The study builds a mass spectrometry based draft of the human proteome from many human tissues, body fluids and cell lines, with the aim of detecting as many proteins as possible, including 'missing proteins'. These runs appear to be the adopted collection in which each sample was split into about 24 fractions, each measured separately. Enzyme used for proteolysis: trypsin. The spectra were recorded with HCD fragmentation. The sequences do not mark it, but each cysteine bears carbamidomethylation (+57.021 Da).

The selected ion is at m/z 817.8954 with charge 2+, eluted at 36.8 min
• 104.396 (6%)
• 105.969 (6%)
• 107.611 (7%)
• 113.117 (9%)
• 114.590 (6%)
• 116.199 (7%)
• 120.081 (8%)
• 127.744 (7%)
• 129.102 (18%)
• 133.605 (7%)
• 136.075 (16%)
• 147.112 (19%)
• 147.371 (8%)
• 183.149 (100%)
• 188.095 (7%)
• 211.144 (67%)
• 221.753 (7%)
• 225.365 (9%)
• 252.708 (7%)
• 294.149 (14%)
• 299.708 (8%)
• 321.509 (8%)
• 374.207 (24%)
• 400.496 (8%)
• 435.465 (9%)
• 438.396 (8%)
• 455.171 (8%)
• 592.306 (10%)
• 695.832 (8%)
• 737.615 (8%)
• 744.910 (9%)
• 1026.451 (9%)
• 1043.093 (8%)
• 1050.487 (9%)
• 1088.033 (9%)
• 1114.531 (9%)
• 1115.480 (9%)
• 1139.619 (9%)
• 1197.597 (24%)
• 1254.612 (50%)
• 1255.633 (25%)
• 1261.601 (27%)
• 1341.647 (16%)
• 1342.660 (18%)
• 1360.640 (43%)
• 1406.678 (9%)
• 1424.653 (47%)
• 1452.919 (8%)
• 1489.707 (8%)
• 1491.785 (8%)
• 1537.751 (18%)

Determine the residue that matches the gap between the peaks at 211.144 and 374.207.
The step is 163.063; tyrosine (Y) has residue mass 163.063 and matches it.

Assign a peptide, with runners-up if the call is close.
PLYFADRLYDSM(ox)K
P(correct): 99%
Alternative assignments: none close

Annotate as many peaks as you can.
| m/z | ion |
|---|---|
| 120.081 | immonium F |
| 129.102 | y1-H2O |
| 136.075 | immonium Y |
| 147.112 | y1 |
| 183.149 | a2 |
| 211.144 | b2 |
| 294.149 | y2 |
| 374.207 | b3 |
| 592.306 | b5 |
| 1026.451 | y8-NH3 |
| 1114.531 | y9 |
| 1197.597 | y10-CH4SO |
| 1254.612 | b10 |
| 1261.601 | y10 |
| 1341.647 | b11 |
| 1342.660 | b11 iso1 |
| 1424.653 | y11 |
| 1537.751 | y12 |

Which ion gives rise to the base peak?
The peak at m/z 183.149 is the ion a2, which here means the first 2 residues (PL), charge 1+, minus CO.

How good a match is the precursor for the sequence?
A theoretical m/z of 817.8978 puts the error at -2.9 ppm.

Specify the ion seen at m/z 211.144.
m/z 211.144 represents b2, namely the first 2 residues (PL), charge 1+.

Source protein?
Annexin A2 (ANXA2, P07355), residues 267 to 279.